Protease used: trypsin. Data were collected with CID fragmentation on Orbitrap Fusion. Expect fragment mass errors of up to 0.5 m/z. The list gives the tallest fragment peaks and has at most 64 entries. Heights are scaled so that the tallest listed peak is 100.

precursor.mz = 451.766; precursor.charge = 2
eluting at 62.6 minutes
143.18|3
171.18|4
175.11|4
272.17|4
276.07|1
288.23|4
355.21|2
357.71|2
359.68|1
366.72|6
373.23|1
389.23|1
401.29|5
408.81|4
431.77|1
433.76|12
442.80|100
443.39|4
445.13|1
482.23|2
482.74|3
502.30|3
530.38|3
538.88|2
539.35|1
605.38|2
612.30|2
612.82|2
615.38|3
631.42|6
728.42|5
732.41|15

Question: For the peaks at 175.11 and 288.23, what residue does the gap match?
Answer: That is a gap of 113.12, so it matches leucine or isoleucine (L/I) (residue mass 113.08).

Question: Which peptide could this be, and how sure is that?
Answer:
- GLTTELIR, probability 0.99

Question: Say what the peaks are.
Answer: 143.18 = a2; 171.18 = b2; 175.11 = y1; 272.17 = b3; 288.23 = y2; 355.21 = b4-H2O; 366.72 = y6++; 373.23 = b4; 401.29 = y3; 442.80 = precursor-H2O++; 502.30 = b5; 530.38 = y4; 615.38 = b6; 631.42 = y5; 728.42 = b7; 732.41 = y6

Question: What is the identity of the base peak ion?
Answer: Peak m/z 442.80 -> precursor-H2O++: the whole peptide after loss of water.

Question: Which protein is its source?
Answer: Large ribosomal subunit protein bL17c (AB1Y20_016453, A0AB34IF81), residues 63 to 70.